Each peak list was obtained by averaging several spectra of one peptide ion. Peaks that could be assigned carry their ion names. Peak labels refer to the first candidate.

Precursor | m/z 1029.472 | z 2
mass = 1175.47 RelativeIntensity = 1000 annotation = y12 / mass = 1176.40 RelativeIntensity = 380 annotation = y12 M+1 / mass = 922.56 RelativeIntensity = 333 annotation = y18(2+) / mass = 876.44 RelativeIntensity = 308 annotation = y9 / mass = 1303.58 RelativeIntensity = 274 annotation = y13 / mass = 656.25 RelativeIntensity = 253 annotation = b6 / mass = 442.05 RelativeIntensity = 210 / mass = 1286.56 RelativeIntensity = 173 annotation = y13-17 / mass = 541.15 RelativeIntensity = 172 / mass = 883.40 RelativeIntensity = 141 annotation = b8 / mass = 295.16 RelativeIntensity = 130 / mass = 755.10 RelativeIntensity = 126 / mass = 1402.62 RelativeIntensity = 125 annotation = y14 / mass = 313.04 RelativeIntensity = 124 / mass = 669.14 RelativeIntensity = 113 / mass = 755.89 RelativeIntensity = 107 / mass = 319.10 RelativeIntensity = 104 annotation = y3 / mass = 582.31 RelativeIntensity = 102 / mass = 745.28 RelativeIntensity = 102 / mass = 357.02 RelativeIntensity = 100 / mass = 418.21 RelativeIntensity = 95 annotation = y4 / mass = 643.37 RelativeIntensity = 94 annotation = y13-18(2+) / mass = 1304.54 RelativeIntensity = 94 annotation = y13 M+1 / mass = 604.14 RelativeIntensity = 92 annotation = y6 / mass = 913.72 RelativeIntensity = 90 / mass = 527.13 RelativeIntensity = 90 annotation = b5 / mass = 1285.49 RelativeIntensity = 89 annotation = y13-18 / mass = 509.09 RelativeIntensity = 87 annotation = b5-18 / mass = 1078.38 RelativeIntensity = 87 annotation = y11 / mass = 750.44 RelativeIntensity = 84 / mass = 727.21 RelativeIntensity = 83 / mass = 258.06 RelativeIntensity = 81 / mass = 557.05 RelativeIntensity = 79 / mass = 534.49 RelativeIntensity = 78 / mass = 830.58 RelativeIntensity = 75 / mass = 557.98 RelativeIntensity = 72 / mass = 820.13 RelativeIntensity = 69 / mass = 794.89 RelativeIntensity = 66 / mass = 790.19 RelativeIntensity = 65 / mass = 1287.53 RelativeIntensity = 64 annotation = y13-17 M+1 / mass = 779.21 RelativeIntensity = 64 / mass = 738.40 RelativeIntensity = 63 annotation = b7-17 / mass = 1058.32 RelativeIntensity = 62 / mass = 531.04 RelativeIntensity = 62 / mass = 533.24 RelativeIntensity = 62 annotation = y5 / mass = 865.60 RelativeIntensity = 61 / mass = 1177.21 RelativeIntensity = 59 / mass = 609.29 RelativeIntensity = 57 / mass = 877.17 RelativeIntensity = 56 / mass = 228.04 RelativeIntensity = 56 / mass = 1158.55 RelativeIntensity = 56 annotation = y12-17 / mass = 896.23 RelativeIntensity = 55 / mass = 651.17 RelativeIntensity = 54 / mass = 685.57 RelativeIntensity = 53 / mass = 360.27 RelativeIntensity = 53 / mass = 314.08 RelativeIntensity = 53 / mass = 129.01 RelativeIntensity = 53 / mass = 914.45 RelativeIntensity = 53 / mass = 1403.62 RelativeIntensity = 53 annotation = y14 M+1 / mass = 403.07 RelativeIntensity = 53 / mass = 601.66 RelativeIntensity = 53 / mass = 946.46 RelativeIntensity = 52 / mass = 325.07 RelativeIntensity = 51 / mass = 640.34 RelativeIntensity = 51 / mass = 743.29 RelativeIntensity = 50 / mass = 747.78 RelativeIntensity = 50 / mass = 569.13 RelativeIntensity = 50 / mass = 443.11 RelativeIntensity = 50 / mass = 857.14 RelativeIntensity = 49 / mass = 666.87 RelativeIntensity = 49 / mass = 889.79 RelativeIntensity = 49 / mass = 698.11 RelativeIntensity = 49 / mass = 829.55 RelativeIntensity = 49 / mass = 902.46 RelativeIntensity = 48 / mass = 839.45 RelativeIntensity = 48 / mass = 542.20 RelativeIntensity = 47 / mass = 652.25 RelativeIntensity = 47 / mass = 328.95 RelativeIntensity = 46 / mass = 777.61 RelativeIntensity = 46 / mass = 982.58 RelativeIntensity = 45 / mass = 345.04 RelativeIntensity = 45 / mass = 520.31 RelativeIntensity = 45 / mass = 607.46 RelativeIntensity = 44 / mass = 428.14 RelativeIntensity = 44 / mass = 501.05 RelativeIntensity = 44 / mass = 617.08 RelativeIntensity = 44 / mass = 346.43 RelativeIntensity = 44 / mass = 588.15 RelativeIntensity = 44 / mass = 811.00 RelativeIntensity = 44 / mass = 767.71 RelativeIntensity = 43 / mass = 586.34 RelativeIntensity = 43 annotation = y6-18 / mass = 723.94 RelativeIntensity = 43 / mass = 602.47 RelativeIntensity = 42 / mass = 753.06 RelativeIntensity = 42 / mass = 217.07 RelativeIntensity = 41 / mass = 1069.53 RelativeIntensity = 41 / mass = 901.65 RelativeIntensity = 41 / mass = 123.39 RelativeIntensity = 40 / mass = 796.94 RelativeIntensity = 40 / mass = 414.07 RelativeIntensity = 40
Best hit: VDPSQEVQPSDTGNADVGSR
P(correct): 99%
Molecular formula: C82H132N26O36
Matched intensity: 46%
Residues the ladder does not order: V1-D2, P3-Q5, S10-D11, T12-N14, G18-R20

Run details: Material from Zea mays was analysed. Fragment ions were generated by HCD. Fragment tolerance: 0.5 m/z.